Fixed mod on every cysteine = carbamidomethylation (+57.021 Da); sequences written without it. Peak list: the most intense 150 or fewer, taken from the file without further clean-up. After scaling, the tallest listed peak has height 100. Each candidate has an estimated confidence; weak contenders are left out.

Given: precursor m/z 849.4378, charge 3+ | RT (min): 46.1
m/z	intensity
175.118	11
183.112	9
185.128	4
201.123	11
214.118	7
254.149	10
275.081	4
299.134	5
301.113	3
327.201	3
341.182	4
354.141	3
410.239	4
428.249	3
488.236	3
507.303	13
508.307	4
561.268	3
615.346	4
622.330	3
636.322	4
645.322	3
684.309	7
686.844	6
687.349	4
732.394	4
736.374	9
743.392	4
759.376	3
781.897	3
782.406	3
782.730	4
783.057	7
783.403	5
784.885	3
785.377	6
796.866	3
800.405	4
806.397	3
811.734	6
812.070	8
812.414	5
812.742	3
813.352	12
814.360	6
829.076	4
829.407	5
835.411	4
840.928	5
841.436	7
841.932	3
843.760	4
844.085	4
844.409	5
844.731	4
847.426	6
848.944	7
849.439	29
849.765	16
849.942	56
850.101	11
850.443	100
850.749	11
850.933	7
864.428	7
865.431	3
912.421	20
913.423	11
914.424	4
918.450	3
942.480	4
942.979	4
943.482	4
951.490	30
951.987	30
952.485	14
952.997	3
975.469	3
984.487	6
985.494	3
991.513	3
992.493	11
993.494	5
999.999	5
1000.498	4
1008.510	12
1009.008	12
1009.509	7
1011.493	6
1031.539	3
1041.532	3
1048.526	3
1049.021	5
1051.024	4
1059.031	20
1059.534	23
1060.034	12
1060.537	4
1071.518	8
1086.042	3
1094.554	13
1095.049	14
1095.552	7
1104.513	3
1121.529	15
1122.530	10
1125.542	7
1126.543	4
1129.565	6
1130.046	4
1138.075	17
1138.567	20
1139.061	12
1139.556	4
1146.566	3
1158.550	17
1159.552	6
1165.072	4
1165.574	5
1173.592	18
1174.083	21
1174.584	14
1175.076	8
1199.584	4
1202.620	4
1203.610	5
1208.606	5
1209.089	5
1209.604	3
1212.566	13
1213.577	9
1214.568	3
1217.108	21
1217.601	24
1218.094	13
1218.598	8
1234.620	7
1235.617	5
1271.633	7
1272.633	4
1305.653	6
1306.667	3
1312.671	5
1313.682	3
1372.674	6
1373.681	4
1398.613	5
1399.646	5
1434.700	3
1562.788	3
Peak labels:
- 175.12: y1
- 183.11: b2-H2O
- 201.12: b2
- 254.15: b3-H2O
- 341.18: b4-H2O
- 488.24: y8-NH3 2+
- 507.30: y4
- 508.31: y4 isotope
- 561.27: y9 2+
- 622.33: y5
- 645.32: b7
- 736.37: y6
- 781.90: y13 2+
- 782.41: y13 2+ isotope
- 782.73: y21 3+
- 811.73: y22 3+
- 812.07: y22 3+ isotope
- 864.43: y7
- 865.43: y7 isotope
- 942.48: y16-H2O 2+
- 942.98: y16-H2O 2+ isotope
- 943.48: y16-H2O 2+ 2nd isotope
- 951.49: y16 2+
- 951.99: y16 2+ isotope
- 952.49: y16 2+ 2nd isotope
- 975.47: y8-NH3
- 984.49: b10
- 985.49: b10 isotope
- 992.49: y8
- 993.49: y8 isotope
- 1000.00: y17-NH3 2+
- 1000.50: y17-NH3 2+ isotope
- 1008.51: y17 2+
- 1009.01: y17 2+ isotope
- 1009.51: y17 2+ 2nd isotope
- 1011.49: b19-H2O 2+
- 1049.02: b20 2+
- 1059.03: y18 2+
- 1059.53: y18 2+ isotope
- 1060.03: y18 2+ 2nd isotope
- 1060.54: y18 2+ 3rd isotope
- 1086.04: y19-NH3 2+
- 1094.55: y19 2+
- 1095.05: y19 2+ isotope
- 1095.55: y19 2+ 2nd isotope
- 1104.51: y9-NH3
- 1121.53: y9
- 1122.53: y9 isotope
- 1129.57: y20-NH3 2+
- 1138.08: y20 2+
- 1138.57: y20 2+ isotope
- 1139.06: y20 2+ 2nd isotope
- 1139.56: y20 2+ 3rd isotope
- 1165.07: y21-NH3 2+
- 1165.57: y21-NH3 2+ isotope
- 1173.59: y21 2+
- 1174.08: y21 2+ isotope
- 1174.58: y21 2+ 2nd isotope
- 1175.08: y21 2+ 3rd isotope
- 1208.61: y22-NH3 2+
- 1217.11: y22 2+
- 1217.60: y22 2+ isotope
- 1218.09: y22 2+ 2nd isotope
- 1218.60: y22 2+ 3rd isotope
- 1234.62: y10
- 1235.62: y10 isotope
- 1305.65: y11
- 1306.67: y11 isotope
- 1312.67: b13
- 1313.68: b13 isotope
- 1434.70: y12
- 1562.79: y13
Best match: ISASATNPLEKEAIEQQNDGFKR
Est. probability: 90%
Error: +5.6 ppm
Explained intensity: 52%
Protein match: UTP--glucose-1-phosphate uridylyltransferase (100122586, A0A7M7GF71)
Position in protein: 42-64
Residues the ladder does not order: P8-E10, F21-K22
Probable second peptide in the scan: ALNGESNVVECSYVR/2 at m/z 848.90, with b2 185.13, y5 684.31, b8 785.38, y6 813.35, y7 912.42, y9 1125.54, y10 1212.57

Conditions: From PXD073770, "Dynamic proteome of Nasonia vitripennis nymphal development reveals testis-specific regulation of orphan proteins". The sample was prepared from Nasonia vitripennis. Enzyme used for proteolysis: trypsin. For these measurements the instrument was Q Exactive HF.